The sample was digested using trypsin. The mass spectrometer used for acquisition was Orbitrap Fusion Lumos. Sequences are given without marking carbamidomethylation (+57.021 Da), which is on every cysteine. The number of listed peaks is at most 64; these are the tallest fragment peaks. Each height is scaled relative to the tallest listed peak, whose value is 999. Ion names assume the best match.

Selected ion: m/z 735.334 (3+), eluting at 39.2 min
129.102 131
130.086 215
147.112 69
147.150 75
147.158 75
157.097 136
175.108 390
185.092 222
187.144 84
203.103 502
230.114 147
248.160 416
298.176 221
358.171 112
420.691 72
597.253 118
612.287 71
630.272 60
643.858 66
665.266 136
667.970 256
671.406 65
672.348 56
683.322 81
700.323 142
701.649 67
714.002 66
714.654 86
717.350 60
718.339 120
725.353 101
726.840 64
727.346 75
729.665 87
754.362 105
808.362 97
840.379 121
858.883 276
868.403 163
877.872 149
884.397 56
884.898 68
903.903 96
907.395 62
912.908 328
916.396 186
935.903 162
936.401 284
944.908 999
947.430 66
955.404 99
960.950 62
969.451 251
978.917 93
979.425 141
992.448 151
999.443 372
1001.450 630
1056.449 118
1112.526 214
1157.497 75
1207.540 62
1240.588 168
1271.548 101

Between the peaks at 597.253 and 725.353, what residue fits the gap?
Gap 128.100: lysine (K), residue mass 128.095.

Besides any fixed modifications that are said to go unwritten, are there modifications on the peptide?
Yes; oxidation on M17.

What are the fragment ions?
[(129.102, "y1-H2O"), (130.086, "y1-NH3"), (147.112, "y1"), (175.108, "a2"), (185.092, "b2-H2O"), (203.103, "b2"), (248.160, "y2"), (298.176, "b3-H2O"), (358.171, "internal DKN"), (420.691, "y7++"), (597.253, "y5"), (630.272, "y17+++"), (667.970, "y18+++"), (700.323, "y12++"), (701.649, "y19+++"), (714.002, "precursor-CH4SO+++"), (725.353, "y6"), (729.665, "precursor-NH3+++"), (808.362, "y14++"), (840.379, "y7"), (858.883, "y15++"), (884.397, "y16-CH4SO++"), (884.898, "y16-CH4SO++ isotope"), (907.395, "y16-H2O++"), (912.908, "y17-CH4SO++"), (916.396, "y16++"), (935.903, "y17-H2O++"), (936.401, "y17-NH3++"), (944.908, "y17++"), (955.404, "y8"), (969.451, "y18-CH4SO++"), (978.917, "b18++"), (979.425, "b18++ isotope"), (992.448, "y18-H2O++"), (1001.450, "y18++"), (1056.449, "y9"), (1157.497, "y10"), (1207.540, "y11-CH4SO"), (1271.548, "y11")]

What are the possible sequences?
TTIGDTTDKNTTDDKSM(+15.99)DTK, high